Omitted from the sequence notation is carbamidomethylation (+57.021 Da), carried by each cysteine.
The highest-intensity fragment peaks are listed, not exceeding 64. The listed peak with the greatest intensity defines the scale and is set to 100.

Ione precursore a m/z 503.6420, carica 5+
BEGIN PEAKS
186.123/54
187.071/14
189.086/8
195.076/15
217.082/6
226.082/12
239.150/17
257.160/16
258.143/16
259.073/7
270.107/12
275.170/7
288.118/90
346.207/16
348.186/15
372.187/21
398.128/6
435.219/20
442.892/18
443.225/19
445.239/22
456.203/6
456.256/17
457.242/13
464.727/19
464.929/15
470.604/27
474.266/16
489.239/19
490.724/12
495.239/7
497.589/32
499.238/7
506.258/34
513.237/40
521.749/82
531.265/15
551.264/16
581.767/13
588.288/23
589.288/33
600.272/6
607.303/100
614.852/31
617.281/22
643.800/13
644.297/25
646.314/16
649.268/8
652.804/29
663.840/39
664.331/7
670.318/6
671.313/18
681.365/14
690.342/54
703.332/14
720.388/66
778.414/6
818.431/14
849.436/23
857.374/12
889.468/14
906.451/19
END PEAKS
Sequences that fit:
1. GKADAGKEGNNPAENGDAKTDQAQK, 0.99
Mods: none
Elemental formula: C100H164N34O42
Intensity explained: 45%
Cleavages seen: 16 of 24
Source protein: Non-histone chromosomal protein HMG-17 (HMGN2, P05204)
Residues: 58-82
Taxon: Homo sapiens
Neutral mass: 2513.174 Da
Fragment assignments: 186.12 = b2; 187.07 = internal-AD; 189.09 = internal-TD-CO; 217.08 = internal-TD; 239.15 = b3-H2O; 257.16 = b3; 258.14 = y2-NH3; 275.17 = y2; 346.21 = y3; 372.19 = b4; 443.23 = b5; 445.24 = y8^2; 456.26 = y4-H2O; 457.24 = y4-NH3; 464.73 = b10^2; 474.27 = y4; 513.24 = b11-NH3^2; 521.75 = b11^2; 531.27 = y10^2; 588.29 = y11^2; 589.29 = y5; 643.80 = y12-H2O^2; 644.30 = y12-NH3^2; 652.80 = y12^2; 670.32 = b14^2; 690.34 = y6; 818.43 = y7; 889.47 = y8

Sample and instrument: Sample source (organism): Homo sapiens. The sample: material: cultured cells; fraction: HILIC fraction 14. Digested with trypsin. Fragmentation was carried out by HCD.